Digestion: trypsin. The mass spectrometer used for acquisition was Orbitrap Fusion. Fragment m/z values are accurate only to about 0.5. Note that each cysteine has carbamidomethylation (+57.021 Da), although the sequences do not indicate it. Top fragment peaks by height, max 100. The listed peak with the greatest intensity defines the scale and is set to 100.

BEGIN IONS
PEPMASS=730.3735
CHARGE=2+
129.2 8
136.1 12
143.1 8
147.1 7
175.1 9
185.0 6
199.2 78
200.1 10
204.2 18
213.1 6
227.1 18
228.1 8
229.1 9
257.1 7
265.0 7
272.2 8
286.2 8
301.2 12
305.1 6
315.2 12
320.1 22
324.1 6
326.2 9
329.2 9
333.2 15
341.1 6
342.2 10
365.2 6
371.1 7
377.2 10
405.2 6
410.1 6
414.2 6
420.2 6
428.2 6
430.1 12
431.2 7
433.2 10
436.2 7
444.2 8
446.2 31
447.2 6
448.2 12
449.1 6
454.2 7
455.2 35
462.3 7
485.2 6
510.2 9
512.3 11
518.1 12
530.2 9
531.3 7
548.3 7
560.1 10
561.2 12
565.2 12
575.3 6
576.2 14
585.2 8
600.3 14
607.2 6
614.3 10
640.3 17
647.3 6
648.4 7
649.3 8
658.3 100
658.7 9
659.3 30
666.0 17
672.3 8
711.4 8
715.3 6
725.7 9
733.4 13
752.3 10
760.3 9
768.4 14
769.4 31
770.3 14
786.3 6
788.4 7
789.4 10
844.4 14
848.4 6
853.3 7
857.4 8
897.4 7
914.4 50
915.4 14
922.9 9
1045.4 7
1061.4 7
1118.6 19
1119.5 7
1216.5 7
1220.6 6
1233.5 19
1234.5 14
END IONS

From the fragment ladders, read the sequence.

In neutral form, the 2+ precursor at m/z 730.3735 has a mass of 1458.732 Da.

We read the y series from the C-terminus, starting from water plus a proton (19.018):
y1 147.1: +128.1 = K/Q
y2 204.2: +57.1 = G
y3 333.2: +129.0 = E
y4 446.2: +113.0 = L/I
y5 561.2: +115.0 = D
y6 658.3: +97.1 = P
y7 786.3: +128.0 = K/Q
y8 857.4: +71.1 = A
y9 914.4: +57.0 = G
y10 1061.4: +147.0 = F
y11 1118.6: +57.2 = G
y12 1233.5: +114.9 = D
Subtracting the last y ion from MH+: 226.2 = possibly E + P, or L/I + L/I (order not shown)

From the N-terminus, the b series, with one proton (1.007) as its origin:
b2 227.1: +226.1 = possibly E + P, or L/I + L/I (order not shown)
b3 342.2: +115.1 = D

So far the sequence reads <226.1>DGFGA(K/Q)PDLEG(K/Q), with masses in place of the unread parts. L stands for leucine or isoleucine, which have the same mass.

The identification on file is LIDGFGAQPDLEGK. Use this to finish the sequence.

The gap of 226.1 is LI, calculated 226.168.
Peptide mass: 1458.735 Da (calculated).

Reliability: 99%
Interpreted peaks: 129.2 = y1-H2O, 147.1 = y1, 199.2 = a2, 204.2 = y2, 227.1 = b2, 315.2 = y3-H2O, 324.1 = b3-H2O, 333.2 = y3, 342.2 = b3, 371.1 = a4, 428.2 = y4-H2O, 446.2 = y4, 447.2 = y4 M+1, 561.2 = y5, 575.3 = a6, 585.2 = b6-H2O, 640.3 = y6-H2O, 658.3 = y6, 768.4 = y7-H2O, 769.4 = y7-NH3, 770.3 = y7-NH3 M+1, 786.3 = y7, 857.4 = y8, 897.4 = y9-NH3, 914.4 = y9, 915.4 = y9 M+1, 1061.4 = y10, 1118.6 = y11, 1119.5 = y11 M+1, 1216.5 = y12-NH3, 1233.5 = y12, 1234.5 = y12 M+1